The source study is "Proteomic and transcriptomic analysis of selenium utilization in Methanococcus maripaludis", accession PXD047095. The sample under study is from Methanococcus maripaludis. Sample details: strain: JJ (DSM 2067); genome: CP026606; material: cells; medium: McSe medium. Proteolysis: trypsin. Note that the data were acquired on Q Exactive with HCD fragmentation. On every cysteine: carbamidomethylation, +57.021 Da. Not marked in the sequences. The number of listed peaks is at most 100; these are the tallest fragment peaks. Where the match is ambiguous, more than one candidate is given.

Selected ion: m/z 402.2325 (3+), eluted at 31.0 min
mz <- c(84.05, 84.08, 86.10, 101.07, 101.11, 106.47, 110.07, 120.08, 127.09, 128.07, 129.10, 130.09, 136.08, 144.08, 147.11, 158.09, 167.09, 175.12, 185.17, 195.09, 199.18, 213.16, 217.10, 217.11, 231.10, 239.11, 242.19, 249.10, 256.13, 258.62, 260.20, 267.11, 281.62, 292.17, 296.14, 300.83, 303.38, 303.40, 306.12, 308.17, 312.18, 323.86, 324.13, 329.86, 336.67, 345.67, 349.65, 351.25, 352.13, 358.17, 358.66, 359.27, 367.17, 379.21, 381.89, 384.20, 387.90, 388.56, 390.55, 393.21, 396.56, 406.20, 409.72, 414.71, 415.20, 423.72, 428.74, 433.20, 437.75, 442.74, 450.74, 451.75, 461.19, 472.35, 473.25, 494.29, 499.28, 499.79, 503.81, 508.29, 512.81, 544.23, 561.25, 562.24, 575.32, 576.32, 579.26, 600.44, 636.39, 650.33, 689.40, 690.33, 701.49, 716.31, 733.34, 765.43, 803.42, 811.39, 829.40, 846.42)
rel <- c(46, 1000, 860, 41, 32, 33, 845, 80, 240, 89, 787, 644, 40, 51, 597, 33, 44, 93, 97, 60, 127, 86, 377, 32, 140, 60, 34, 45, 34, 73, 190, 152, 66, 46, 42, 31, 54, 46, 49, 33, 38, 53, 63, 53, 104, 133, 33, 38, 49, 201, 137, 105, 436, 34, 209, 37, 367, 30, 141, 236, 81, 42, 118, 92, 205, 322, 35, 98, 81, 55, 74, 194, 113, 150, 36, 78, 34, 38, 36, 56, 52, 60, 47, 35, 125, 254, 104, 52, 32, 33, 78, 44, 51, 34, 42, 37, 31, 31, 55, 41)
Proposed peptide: HEGHTK[Carbamyl]LVLK [90%]
Modifications: carbamylation on K6
Molecular formula: C53H89N17O15
Theoretical neutral mass: 1203.6724 Da
Precursor mass error: +2.7 ppm
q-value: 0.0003
Observed mass: 1203.676 Da
Residues whose order the peaks leave open: H1-E2
Assignments: 84.05 Imm-E-H2O, 84.08 Imm-K-NH3, 86.10 Imm-L/I, 101.11 Imm-K, 110.07 Imm-H, 129.10 y1-H2O, 130.09 y1-NH3, 147.11 y1, 167.09 internal GH-CO, 185.17 internal LV-CO, 195.09 internal GH, 213.16 internal LV, 231.10 b4++, 239.11 a2, 242.19 y2-H2O, 249.10 b2-H2O, 260.20 y2, 267.11 b2, 281.62 b5++, 296.14 a3, 306.12 b3-H2O, 324.13 b3, 358.17 b6-H2O++, 358.66 b6-NH3++, 359.27 y3, 367.17 b6++, 396.56 p-NH3+++, 414.71 b7-H2O++, 415.20 b7-NH3++, 423.72 b7++, 433.20 a4, 461.19 b4, 472.35 y4, 473.25 b8++, 544.23 b5-H2O, 562.24 b5, 716.31 b6-NH3, 733.34 b6, 829.40 b7-NH3, 846.42 b7